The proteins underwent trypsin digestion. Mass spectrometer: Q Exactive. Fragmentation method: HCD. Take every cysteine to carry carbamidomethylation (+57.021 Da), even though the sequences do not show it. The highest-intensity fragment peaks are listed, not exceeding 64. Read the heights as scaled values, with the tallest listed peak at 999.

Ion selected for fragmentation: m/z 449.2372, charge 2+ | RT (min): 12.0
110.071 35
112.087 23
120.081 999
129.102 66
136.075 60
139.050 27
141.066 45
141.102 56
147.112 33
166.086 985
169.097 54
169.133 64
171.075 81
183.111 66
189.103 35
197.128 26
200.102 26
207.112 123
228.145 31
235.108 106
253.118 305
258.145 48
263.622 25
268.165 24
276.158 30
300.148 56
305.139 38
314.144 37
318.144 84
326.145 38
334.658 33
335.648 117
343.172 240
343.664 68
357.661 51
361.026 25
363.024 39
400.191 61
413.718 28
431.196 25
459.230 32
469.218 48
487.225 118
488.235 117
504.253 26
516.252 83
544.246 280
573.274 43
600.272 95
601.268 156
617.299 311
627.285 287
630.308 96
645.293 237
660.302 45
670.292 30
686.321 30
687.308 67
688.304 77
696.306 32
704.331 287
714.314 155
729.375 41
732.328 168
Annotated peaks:
m/z 129.102: y1-H2O
m/z 141.102: a2
m/z 147.112: y1
m/z 169.097: b2
m/z 258.145: y2-H2O
m/z 268.165: b3
m/z 276.158: y2
m/z 413.718: y8^2+
m/z 488.235: y4
m/z 630.308: y6
m/z 729.375: y7
Potential peptides:
* APVAAPDEK | 0.90
Elemental formula: C39H64N10O14
Calculated mass: 896.4603 Da
Precursor mass error: -0.6 ppm
Share of listed intensity explained: 8%
Bond coverage: 6 of 8
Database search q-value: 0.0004
Order not shown by the fragments: P6-D7